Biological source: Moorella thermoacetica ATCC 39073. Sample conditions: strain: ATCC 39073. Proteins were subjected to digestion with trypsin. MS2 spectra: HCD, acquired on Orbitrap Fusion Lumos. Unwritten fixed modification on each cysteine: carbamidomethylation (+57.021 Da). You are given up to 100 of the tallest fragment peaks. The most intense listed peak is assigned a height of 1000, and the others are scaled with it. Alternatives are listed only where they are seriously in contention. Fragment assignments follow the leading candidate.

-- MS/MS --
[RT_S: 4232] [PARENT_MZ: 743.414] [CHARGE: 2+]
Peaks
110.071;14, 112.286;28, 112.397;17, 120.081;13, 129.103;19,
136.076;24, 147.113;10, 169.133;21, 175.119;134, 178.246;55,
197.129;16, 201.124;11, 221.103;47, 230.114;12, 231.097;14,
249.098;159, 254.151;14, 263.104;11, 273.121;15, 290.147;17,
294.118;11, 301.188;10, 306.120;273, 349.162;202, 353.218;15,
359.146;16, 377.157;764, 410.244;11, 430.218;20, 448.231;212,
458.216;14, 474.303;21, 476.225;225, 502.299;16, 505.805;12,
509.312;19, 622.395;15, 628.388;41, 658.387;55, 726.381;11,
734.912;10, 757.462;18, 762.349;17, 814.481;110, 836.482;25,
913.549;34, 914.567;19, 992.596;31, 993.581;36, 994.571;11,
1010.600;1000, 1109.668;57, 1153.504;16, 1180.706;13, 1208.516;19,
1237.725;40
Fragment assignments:
  175.119 y(1)
  290.147 y(2)
  502.299 y(4)
  658.387 y(6)
  757.462 y(7)
  814.481 y(8)
  913.549 y(9)
  1010.600 y(10)
  505.805 y(10)++
  1109.668 y(11)
  1180.706 y(12)
  1237.725 y(13)
  249.098 b(2)
  306.120 b(3)
  377.157 b(4)
  476.225 b(5)
  273.121 y(2)-NH3
  992.596 y(10)-H2O
  993.581 y(10)-NH3
  359.146 b(4)-H2O
  458.216 b(5)-H2O
  221.103 a(2)
  349.162 a(4)
  448.231 a(5)
  169.133 int(VP-CO)
  197.129 int(VP)
  254.151 int(PVG)
  353.218 int(VPVG)
  509.312 int(PVGVGV)
  110.071 H immonium
Proposed peptide: (pyro)-QHGAVPVGVGVLVDR (0.99)
Elemental formula: C66H108N20O19
Theoretical neutral mass: 1484.8100 Da
Explained intensity: 88%
Bonds covered: 11 of 14
Observed mass: 1484.813 Da
Order not fixed by the main ion series: Q1-H2, G10-V11, L12-V13